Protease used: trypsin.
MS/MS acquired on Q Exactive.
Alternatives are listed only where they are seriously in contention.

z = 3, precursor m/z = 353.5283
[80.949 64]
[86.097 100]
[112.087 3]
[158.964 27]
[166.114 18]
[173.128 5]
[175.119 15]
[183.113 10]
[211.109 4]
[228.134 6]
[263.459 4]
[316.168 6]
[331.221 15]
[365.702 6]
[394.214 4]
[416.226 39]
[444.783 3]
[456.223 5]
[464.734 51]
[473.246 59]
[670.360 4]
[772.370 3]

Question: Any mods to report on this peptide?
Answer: None.

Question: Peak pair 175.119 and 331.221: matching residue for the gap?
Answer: The residue mass of arginine (R) is 156.101, which matches the gap of 156.102.

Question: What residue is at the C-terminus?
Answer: R, that is, arginine.

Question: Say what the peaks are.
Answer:
mz,ion
86.097,imm L/I
112.087,imm R-NH3
166.114,y2++
175.119,y1
211.109,b2-NH3
228.134,b2
316.168,y5++
331.221,y2
365.702,y6++
416.226,y7++
464.734,y8-NH3++
473.246,y8++

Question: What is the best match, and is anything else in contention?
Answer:
#1 LNTVQGDRR - confident

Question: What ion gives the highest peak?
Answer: The ion at m/z 86.097 is imm L/I, corresponding to the immonium ion of leucine or isoleucine.

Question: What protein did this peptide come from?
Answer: Vitellogenin B1 (vtg b1, Q7SZF6), residues 1005 to 1013 (other genes whose proteins hold it: 1).

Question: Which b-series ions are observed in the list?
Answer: b2.